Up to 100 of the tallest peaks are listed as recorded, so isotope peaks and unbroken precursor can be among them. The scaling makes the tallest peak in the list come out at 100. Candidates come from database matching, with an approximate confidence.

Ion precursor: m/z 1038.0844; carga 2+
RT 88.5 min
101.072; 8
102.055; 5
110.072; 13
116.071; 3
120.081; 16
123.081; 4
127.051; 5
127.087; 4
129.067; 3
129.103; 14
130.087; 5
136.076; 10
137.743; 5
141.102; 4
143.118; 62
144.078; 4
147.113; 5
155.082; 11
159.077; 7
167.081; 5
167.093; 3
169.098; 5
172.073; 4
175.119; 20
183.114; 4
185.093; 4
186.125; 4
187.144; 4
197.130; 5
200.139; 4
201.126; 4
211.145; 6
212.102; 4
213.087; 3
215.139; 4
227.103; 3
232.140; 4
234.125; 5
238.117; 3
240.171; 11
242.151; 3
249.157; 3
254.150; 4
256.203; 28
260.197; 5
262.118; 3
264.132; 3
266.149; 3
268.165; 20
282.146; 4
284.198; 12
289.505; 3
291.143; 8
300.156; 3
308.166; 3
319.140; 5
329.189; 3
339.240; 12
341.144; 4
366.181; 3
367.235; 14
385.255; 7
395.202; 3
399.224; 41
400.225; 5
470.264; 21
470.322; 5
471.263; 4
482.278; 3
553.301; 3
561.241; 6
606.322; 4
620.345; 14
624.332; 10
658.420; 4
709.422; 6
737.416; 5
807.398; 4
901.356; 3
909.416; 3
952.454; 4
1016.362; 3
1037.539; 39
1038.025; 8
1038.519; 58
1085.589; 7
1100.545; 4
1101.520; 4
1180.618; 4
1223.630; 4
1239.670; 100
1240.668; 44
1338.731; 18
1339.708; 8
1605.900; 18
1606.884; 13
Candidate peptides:
  (cam)-LLDAPGIVPGPNSEVGTILR | low, 40%
Assigned peaks:
| m/z | ion |
|---|---|
| 1239.670 | y12+ |
| 143.118 | a1+ |
| 1240.668 | y12+ M+1 |
| 399.224 | b3+ |
| 256.203 | a2+ |
| 470.264 | b4+ |
| 175.119 | y1+ |
| 268.165 | internal PGI |
| 1605.900 | y16+ |
| 1338.731 | y13+ |
| 367.235 | internal PGIV |
| 620.345 | y12++ |
| 284.198 | b2+ |
| 155.082 | internal PG |
| 624.332 | b6+ |
| 1085.589 | y10+ |
| 159.077 | internal GT |
| 709.422 | a7+ |
| 737.416 | b7+ |
| 197.130 | internal VP |
| 169.098 | internal AP |
| 400.225 | b3+ M+1 |
| 102.055 | Imm-E |
| 471.263 | b4+ M+1 |
| 141.102 | internal AP-CO |
| 215.139 | internal TI |
| 212.102 | internal PN |
| 658.420 | y6+ |
| 254.150 | internal VPG |
| 606.322 | b6-H2O+ |
| 127.087 | internal PG-CO |
| 187.144 | internal TI-CO |
| 341.144 | internal DAPG |
| 300.156 | internal LDA |

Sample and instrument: The study's record names Escherichia coli and Homo sapiens. Conditions of this sample: strain: HEK-293; material: cells; method: Q Exactive, data-dependent HCD, unlabeled. Digestion was done with trypsin. The peptide ions were fragmented by HCD.